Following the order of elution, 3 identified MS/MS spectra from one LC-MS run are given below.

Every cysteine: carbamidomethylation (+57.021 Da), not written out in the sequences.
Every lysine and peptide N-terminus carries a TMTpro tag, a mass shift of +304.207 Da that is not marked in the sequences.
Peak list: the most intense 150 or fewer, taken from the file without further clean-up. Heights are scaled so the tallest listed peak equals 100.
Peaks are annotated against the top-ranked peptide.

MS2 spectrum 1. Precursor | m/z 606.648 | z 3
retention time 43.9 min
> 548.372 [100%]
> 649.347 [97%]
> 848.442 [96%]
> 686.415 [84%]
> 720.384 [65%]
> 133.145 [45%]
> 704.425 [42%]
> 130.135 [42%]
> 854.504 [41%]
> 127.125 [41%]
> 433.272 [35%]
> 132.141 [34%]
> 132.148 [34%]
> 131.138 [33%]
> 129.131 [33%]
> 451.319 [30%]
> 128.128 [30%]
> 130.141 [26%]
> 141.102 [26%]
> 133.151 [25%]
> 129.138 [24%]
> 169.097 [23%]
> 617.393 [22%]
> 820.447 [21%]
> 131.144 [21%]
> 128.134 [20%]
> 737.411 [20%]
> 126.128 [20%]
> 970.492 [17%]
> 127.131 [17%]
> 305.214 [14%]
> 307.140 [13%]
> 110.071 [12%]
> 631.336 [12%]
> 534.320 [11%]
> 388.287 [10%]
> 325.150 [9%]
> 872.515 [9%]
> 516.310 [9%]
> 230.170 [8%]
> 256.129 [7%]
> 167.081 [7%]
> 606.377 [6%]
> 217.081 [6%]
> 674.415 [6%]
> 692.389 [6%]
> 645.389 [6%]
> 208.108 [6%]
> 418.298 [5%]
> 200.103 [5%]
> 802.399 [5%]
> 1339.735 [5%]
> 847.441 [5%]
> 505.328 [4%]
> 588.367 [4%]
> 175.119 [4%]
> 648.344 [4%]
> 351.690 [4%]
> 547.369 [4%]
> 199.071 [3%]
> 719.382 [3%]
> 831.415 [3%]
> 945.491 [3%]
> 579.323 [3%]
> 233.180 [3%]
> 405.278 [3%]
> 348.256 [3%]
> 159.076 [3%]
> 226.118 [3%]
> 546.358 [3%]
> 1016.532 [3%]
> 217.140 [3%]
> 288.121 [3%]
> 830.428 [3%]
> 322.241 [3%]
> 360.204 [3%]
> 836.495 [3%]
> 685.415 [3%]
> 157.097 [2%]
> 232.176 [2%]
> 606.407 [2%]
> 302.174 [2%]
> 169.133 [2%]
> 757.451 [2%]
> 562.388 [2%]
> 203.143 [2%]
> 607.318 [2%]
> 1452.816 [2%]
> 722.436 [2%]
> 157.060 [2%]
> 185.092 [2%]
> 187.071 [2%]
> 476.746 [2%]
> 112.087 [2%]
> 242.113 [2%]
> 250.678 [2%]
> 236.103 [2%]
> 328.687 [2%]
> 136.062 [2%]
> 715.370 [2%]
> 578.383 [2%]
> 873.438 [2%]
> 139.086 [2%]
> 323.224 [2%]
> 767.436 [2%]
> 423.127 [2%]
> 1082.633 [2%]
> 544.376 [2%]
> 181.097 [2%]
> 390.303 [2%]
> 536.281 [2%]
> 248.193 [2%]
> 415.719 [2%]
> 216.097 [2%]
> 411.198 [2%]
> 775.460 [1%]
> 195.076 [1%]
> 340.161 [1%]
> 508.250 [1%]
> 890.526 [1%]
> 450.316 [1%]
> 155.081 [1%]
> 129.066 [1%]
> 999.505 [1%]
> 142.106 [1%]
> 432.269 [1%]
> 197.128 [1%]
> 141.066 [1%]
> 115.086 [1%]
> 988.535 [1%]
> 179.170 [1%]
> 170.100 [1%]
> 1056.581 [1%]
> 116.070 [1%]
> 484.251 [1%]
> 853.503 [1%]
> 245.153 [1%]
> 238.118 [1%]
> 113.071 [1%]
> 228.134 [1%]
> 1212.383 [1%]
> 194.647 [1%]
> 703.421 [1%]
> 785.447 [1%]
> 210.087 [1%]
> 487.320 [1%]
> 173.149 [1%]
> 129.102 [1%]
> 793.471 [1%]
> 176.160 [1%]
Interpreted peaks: 548.372: y_2; 649.347: b_3; 848.442: b_5; 720.384: b_4; 133.145: reporter ion; 704.425: y_4-H3PO4; 130.135: reporter ion; 127.125: reporter ion; 433.272: b_1; 132.141: reporter ion; 132.148: reporter ion; 131.138: reporter ion; 129.131: reporter ion; 451.319: y_1; 128.128: reporter ion; 130.141: reporter ion; 141.102: int PA-CO; 133.151: reporter ion; 129.138: reporter ion; 169.097: int PA; 617.393: y_3-H3PO4; 820.447: a_5; 131.144: reporter ion; 128.134: reporter ion; 126.128: reporter ion; 970.492: y_6; 127.131: reporter ion; 305.214: cleaved tag; 631.336: b_3-H2O; 534.320: b_2; 872.515: y_6-H3PO4; 516.310: b_2-H2O; 256.129: int PAS; 217.081: int TD; 692.389: a_4; 200.103: int AQ; 802.399: y_4; 199.071: int TD-H2O; 831.415: b_5-NH3; 945.491: b_6; 405.278: a_1; 159.076: int AS; 226.118: int QP; 1016.532: b_7; 288.121: int TDA; 830.428: b_5-H2O; 187.071: int DA; 476.746: y_6-H2O(2+); 715.370: y_3; 873.438: y_5; 423.127: int PASS[Phospho]; 775.460: y_5-H3PO4; 999.505: b_7-NH3; 142.106: int PA-CO+i; 141.066: int AS-H2O; 988.535: a_7; 170.100: int PA+i; 238.118: int PAS-H2O
Possible identities:
1) QTDAQPASS[Phospho]PK	0.99
Molecular formula: C62[13C]14H127N16[15N]4O28P; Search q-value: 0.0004

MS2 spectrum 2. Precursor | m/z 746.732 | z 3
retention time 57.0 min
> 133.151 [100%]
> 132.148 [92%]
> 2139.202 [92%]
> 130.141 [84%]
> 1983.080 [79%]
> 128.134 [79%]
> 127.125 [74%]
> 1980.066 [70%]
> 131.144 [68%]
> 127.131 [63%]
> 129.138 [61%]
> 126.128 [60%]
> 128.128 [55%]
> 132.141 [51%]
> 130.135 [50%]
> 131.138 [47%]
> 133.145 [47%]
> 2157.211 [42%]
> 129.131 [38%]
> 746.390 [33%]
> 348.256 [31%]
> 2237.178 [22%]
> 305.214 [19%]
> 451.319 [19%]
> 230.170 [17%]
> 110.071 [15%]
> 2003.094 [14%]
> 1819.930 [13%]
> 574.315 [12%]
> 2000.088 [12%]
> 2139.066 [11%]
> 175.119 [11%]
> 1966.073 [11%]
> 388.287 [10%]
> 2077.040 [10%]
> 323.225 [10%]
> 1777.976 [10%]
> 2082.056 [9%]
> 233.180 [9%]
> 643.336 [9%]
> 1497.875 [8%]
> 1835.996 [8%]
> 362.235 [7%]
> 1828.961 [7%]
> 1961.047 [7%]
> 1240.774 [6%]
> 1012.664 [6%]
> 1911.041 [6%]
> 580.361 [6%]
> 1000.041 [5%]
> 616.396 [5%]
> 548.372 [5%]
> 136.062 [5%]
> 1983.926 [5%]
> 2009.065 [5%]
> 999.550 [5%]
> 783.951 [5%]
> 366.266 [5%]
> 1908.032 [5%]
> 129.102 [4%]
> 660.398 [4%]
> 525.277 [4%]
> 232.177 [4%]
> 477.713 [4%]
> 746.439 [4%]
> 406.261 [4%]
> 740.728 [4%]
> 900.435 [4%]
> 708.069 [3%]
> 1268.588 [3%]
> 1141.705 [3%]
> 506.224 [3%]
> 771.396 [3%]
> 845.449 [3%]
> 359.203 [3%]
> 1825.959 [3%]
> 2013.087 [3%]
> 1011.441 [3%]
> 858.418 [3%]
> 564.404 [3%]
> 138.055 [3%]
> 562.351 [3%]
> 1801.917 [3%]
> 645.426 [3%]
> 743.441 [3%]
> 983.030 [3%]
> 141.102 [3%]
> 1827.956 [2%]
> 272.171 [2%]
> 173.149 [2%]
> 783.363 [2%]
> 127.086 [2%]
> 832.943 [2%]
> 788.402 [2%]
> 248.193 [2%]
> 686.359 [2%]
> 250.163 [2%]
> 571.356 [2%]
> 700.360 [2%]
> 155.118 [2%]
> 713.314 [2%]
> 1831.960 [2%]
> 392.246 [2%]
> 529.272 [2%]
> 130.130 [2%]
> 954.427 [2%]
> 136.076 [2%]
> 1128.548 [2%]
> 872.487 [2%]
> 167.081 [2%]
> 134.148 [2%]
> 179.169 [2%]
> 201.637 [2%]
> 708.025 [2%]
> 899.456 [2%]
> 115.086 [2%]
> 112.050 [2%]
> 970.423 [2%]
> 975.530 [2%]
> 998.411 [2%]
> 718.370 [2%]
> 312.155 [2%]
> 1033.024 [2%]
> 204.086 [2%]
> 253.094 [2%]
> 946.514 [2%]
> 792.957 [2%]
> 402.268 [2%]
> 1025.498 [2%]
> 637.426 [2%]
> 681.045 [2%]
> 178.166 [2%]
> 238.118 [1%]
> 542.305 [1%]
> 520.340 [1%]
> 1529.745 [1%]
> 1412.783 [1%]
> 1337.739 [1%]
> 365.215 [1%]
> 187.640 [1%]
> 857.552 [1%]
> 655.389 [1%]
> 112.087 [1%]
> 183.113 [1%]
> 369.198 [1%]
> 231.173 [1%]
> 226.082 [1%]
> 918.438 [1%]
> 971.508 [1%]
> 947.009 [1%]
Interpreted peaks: 133.151: reporter ion; 132.148: reporter ion; 130.141: reporter ion; 128.134: reporter ion; 127.125: reporter ion; 131.144: reporter ion; 127.131: reporter ion; 129.138: reporter ion; 126.128: reporter ion; 128.128: reporter ion; 132.141: reporter ion; 130.135: reporter ion; 131.138: reporter ion; 133.145: reporter ion; 129.131: reporter ion; 305.214: cleaved tag; 451.319: y_1; 574.315: b_3; 643.336: b_4-H3PO4; 1497.875: y_8; 362.235: b_1; 1240.774: y_5; 1012.664: y_3; 580.361: y_2; 783.951: y_9-H3PO4(2+); 740.728: precursor-H2O(3+); 900.435: b_7-H3PO4; 1141.705: y_4; 771.396: b_6-H3PO4; 845.449: b_11-H3PO4(2+); 562.351: y_2-H2O; 832.943: y_9(2+); 571.356: y_4(2+); 700.360: b_5-H3PO4; 130.130: reporter ion; 1128.548: b_9-H3PO4; 134.148: reporter ion; 970.423: a_7; 998.411: b_7
Possible identities:
1) GPDS[Phospho]GAEVEKEK	0.90
Molecular formula: C75[13C]21H160N17[15N]6O34P; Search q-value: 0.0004

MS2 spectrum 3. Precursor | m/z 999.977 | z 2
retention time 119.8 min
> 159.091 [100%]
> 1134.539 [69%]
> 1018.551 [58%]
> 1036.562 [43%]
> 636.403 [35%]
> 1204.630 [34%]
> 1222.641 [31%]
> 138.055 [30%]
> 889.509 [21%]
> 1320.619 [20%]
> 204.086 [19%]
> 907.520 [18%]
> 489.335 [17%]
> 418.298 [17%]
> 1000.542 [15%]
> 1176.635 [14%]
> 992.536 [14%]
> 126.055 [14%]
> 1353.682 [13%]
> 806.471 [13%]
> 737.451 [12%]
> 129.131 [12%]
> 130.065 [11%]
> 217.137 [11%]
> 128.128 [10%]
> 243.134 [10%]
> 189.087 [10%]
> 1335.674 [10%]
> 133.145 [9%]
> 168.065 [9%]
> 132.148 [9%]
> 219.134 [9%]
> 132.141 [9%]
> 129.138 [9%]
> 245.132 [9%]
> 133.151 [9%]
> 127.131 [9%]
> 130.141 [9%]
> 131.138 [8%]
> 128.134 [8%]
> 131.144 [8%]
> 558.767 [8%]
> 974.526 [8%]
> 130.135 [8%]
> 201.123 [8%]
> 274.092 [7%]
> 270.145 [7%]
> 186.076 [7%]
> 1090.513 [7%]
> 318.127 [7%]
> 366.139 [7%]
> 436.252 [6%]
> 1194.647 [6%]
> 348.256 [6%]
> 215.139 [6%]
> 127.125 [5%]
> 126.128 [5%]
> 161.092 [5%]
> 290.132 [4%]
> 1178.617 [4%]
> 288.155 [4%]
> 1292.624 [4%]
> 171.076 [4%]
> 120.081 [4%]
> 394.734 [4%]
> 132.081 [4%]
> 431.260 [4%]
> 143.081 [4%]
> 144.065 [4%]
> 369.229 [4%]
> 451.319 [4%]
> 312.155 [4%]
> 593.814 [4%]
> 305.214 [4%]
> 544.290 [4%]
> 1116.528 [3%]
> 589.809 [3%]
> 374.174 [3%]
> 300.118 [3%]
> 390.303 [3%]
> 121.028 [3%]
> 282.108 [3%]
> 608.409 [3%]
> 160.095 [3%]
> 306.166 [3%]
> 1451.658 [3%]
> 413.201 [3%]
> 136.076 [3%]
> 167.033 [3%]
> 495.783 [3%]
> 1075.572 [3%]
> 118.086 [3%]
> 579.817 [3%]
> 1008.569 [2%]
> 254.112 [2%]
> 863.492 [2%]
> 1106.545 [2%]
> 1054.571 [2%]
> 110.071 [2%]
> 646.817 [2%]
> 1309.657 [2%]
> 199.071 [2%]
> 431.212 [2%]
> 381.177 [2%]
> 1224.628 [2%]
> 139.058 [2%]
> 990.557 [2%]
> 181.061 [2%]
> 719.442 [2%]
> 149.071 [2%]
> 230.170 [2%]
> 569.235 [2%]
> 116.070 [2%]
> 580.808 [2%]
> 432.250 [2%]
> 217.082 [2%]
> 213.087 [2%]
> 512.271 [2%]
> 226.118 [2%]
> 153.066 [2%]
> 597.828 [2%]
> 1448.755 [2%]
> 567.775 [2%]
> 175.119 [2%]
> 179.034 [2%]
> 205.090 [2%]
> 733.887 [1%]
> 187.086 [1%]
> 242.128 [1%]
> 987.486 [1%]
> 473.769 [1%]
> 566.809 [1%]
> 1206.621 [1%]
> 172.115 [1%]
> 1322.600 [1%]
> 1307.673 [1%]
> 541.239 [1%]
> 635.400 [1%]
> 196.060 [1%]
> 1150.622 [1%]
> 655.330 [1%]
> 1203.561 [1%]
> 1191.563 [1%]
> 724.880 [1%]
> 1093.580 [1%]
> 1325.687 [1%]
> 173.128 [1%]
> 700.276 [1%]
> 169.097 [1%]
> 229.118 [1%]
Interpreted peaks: 159.091: immonium W; 1134.539: b_7; 1036.562: b_7-H3PO4; 636.403: b_3; 1222.641: b_8-H3PO4; 1320.619: b_8; 907.520: b_6-H3PO4; 489.335: b_2; 418.298: b_1; 1353.682: b_9-H3PO4; 806.471: b_5-H3PO4; 737.451: b_4; 129.131: reporter ion; 217.137: int ML-CO; 128.128: reporter ion; 243.134: int LE; 189.087: int ST; 133.145: reporter ion; 132.148: reporter ion; 219.134: y_2; 132.141: reporter ion; 129.138: reporter ion; 245.132: int ML; 133.151: reporter ion; 127.131: reporter ion; 130.141: reporter ion; 131.138: reporter ion; 128.134: reporter ion; 131.144: reporter ion; 130.135: reporter ion; 201.123: y_2-H2O; 318.127: int WM; 215.139: int LE-CO; 127.125: reporter ion; 126.128: reporter ion; 161.092: int ST-CO; 290.132: int WM-CO; 288.155: y_3-H2O; 1292.624: a_8; 171.076: int ST-H2O; 120.081: immonium F; 305.214: cleaved tag; 1116.528: b_7-H2O; 374.174: int MLE; 390.303: a_1; 608.409: a_3; 160.095: immonium W+i; 306.166: y_3; 1451.658: b_9; 118.086: y_1; 1106.545: a_7; 199.071: int ES-H2O; 431.212: int WML; 719.442: b_4-H2O; 217.082: int ES; 987.486: b_6-H2O
Possible identities:
1) LAFTS[Phospho]TEWMLESTV	0.90
2) LAFTST[Phospho]EWMLESTV	0.05
These differ only in where the modification sits.
Molecular formula: C81[13C]7H137N16[15N]2O30PS; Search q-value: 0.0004

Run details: Biological source: Rattus norvegicus. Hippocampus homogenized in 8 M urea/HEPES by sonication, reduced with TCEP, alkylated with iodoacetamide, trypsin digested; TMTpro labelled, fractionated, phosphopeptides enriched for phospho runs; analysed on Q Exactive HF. Sample details: material: hippocampus; time: aged (70 weeks old at start); extract: phosphopeptide enrichment; tmt mix: ethanol gavage and water gavage rats; fraction: 4. Proteins were cut into peptides with trypsin. MS/MS acquired on Q Exactive HF.